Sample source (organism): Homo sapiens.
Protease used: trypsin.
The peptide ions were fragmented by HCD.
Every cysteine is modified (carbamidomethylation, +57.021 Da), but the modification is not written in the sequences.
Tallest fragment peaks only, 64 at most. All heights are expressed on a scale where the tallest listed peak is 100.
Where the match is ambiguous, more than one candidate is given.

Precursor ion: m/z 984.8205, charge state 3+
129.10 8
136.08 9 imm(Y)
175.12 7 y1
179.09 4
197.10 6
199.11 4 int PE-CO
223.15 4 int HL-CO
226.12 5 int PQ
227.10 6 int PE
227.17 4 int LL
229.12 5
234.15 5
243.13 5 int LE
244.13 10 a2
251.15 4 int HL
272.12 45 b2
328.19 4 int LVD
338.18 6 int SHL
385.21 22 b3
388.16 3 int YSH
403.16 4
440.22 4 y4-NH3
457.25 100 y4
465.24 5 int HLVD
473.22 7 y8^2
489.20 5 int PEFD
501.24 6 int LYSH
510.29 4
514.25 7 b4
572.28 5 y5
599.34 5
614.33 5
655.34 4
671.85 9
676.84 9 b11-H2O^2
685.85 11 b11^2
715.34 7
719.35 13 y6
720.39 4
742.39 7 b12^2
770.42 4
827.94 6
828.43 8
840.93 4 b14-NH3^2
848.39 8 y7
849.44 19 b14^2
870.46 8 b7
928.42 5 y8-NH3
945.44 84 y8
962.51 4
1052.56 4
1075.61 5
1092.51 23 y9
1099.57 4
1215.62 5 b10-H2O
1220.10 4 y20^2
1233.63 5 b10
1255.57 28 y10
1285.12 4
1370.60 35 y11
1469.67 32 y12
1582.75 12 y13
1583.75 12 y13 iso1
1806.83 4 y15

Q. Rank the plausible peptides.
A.
* (+43.01)-DLLEDKILYSHLVDYFPEFDGPQR - 99%

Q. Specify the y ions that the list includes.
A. y1, y4, y5, y6, y7, y8, y9, y10, y11, y12, y13, y15 and y20.

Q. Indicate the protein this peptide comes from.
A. Guanine nucleotide-binding protein subunit alpha-11 (GNA11, P29992), residues 277 to 300.

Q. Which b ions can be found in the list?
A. b2, b3, b4, b7, b10, b11, b12 and b14.

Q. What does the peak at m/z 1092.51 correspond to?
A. m/z 1092.51 is identified as y9, representing the last 9 residues (FPEFDGPQR), charge 1+.